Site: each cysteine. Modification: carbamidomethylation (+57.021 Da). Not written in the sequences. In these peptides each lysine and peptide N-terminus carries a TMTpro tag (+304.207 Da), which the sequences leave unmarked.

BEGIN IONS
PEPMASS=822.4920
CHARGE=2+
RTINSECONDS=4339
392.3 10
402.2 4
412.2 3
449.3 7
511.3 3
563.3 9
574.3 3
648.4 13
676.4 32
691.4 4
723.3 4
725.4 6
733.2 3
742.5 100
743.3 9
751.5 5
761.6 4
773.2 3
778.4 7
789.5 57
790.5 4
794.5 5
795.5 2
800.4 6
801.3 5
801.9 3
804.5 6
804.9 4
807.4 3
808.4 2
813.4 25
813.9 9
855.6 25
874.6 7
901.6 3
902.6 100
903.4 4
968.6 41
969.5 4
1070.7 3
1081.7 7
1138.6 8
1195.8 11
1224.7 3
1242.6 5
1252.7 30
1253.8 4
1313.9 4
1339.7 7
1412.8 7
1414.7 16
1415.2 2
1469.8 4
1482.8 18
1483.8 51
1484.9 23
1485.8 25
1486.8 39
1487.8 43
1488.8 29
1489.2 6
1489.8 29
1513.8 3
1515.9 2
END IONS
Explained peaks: 402.2 = y4, 574.3 = y6 +TA, 742.5 = y8 +PA, 855.6 = y9 +I, 968.6 = y10 +L, 1081.7 = y11 +I, 1138.6 = y12 +G, 1195.8 = y13 +G, 1252.7 = y14 +G, 392.3 = b1 +S, 449.3 = b2 +G, 563.3 = b4 +GG, 676.4 = b5 +I, 789.5 = b6 +L, 902.6 = b7 +I, 1070.7 = b9 +PA, 1313.9 = b12 +TAA, 1412.8 = b13 +V, 1469.8 = b14 +G, 725.4 = y8-NH3, 1224.7 = b11-H2O, 648.4 = a5, 761.6 = a6, 874.6 = a7, 813.4 = precursor-H2O^2, 743.3 = y8+i, 790.5 = b6+i, 903.4 = b7+i, 969.5 = y10+i, 1253.8 = y14+i
Peptide matches:
- SGGGILIPATAAVGR, probability 99%
Modified residues: only the fixed ones
Calculated mass: 1642.9691 Da
Mass error: +0.2 ppm
Explained intensity: 59%
Bond coverage: 12 of 14
Precursor neutral mass: 1642.969 Da

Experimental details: This one is from Streptomyces formicae. The sample: material: whole-cell biomass; medium: SFM agar; time: 5 days growth. Proteolytic enzyme: trypsin. Recorded with CID fragmentation (instrument: Orbitrap Eclipse). Fragment tolerance: 0.5 m/z.